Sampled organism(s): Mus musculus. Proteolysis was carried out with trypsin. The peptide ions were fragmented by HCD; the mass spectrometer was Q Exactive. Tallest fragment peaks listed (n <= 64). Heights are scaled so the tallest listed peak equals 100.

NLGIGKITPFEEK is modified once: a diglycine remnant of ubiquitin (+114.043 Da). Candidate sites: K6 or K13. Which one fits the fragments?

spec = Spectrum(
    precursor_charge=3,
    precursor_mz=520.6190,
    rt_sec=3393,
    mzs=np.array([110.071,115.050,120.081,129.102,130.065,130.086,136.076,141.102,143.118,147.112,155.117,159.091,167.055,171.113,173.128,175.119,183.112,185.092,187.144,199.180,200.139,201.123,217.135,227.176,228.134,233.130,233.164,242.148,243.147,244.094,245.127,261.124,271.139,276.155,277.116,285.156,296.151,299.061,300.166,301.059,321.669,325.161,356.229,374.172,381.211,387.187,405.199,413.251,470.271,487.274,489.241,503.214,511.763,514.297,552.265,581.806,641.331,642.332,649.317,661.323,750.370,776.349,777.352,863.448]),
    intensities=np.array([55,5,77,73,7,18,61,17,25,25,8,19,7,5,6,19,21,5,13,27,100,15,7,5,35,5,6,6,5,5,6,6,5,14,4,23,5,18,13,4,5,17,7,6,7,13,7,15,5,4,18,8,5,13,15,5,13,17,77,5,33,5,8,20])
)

The location is K6: NLGIGK(+114.04)ITPFEEK. Agreement with y1 at 147.112, y5 at 649.317 and y6 at 750.370 is found for K6 but not for K13.

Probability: 99%
Assigned peaks: 120.081: immonium F | 129.102: y1-H2O | 130.086: y1-NH3 | 143.118: int LG-CO | 147.112: y1 | 171.113: int LG | 200.139: a2 | 217.135: int PF-CO | 228.134: b2 | 245.127: int PF | 276.155: y2 | 277.116: int FE | 285.156: b3 | 300.166: int GK(+114.04) | 325.161: y5²⁺ | 356.229: int K(+114.04)I | 374.172: int PFE | 381.211: b4-NH3 | 387.187: y3-H2O | 405.199: y3 | 413.251: int IGK(+114.04) | 470.271: int GIGK(+114.04) | 503.214: int PFEE | 514.297: int GK(+114.04)IT | 552.265: y4 | 581.806: y9²⁺ | 649.317: y5 | 750.370: y6 | 863.448: y7